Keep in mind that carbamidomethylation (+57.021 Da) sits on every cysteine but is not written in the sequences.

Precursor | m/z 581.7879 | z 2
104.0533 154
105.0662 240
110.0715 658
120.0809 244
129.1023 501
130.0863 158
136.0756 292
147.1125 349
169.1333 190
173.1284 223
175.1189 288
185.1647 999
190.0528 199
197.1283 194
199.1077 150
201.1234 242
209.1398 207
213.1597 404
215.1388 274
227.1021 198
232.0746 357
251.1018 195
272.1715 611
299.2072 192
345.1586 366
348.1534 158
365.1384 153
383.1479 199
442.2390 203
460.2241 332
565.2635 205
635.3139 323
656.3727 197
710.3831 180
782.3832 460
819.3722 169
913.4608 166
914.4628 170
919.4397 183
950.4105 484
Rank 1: IVMEEEDAVK, good
PTMs: none; Elemental formula: C49H83N11O19S; Precursor mass error: +2.2 ppm; Matched intensity: 30%; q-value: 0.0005; Observed mass: 1161.561 Da
Marked peaks:
ion	m/z
imm. M	104.0533
y_1-H2O	129.1023
y_1-NH3	130.0863
y_1	147.1125
a_2	185.1647
b_2	213.1597
y_3-H2O	299.2072
y_7	819.3722
y_8	950.4105

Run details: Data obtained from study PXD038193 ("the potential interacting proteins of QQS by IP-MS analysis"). Sample from Arabidopsis thaliana. The study looks for proteins that interact with QQS in Arabidopsis anthers at flower stages 12-15. Anthers from plants overexpressing tagged QQS (35S:QQS-Flag or 35S:QQS-GFP) and from wild type were immunoprecipitated with anti-FLAG or anti-GFP and analysed by MS. Wild type serves as the background control for each tag. The sample: material: anthers; time: flower stage 12-15; genotype: QQS overexpression (35S:QQS-Flag); extract: anti-FLAG immunoprecipitation. The protease here was trypsin. MS/MS on LTQ, fragmentation by HCD.